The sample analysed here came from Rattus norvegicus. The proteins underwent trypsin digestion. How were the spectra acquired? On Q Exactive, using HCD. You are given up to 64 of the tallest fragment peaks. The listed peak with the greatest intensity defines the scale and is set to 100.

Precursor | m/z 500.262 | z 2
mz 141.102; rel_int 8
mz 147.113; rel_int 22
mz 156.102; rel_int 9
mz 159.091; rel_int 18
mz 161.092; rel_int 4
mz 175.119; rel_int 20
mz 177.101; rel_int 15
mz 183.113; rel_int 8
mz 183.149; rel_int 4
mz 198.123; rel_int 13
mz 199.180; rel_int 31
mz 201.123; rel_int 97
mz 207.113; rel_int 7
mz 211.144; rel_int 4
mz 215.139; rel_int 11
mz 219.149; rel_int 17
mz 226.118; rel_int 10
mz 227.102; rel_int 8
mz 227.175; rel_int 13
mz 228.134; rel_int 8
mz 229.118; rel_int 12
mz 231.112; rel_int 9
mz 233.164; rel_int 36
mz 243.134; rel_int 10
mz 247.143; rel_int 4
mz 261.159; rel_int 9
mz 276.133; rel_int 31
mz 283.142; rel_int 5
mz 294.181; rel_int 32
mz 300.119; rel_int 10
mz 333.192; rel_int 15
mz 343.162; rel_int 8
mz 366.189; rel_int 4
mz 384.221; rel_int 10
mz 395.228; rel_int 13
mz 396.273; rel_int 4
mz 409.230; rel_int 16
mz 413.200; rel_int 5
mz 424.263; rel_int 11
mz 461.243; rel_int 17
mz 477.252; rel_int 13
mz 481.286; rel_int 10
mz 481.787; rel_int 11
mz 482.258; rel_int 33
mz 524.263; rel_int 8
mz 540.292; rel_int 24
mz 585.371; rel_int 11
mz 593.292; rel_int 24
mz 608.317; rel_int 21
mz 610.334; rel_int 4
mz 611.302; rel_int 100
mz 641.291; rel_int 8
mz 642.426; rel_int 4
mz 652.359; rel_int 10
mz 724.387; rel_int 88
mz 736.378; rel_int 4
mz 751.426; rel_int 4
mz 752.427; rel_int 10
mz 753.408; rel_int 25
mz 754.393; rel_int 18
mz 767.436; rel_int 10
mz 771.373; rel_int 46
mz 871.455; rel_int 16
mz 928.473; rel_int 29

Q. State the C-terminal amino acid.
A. That is lysine (K).

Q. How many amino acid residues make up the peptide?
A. Length: 9 residues.

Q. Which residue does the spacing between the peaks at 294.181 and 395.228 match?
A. The residue mass of threonine (T) is 101.048, which matches the gap of 101.047.

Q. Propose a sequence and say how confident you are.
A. AGFIESTFK (99%)

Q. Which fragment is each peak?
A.
147.11,y(1)
276.13,b(3)
294.18,y(2)
395.23,y(3)
482.26,y(4)
593.29,y(5)-H2O
611.30,y(5)
724.39,y(6)
871.46,y(7)
928.47,y(8)

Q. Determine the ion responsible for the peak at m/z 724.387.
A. The signal at m/z 724.387 is annotated y(6): the last 6 residues (IESTFK), charge 1+.

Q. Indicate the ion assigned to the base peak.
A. m/z: 611.302 | Ion: y(5) | Description: the last 5 residues (ESTFK), charge 1+

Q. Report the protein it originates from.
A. Eukaryotic translation initiation factor 2-alpha kinase 3 (Eif2ak3, Q9Z1Z1), residues 271 to 279.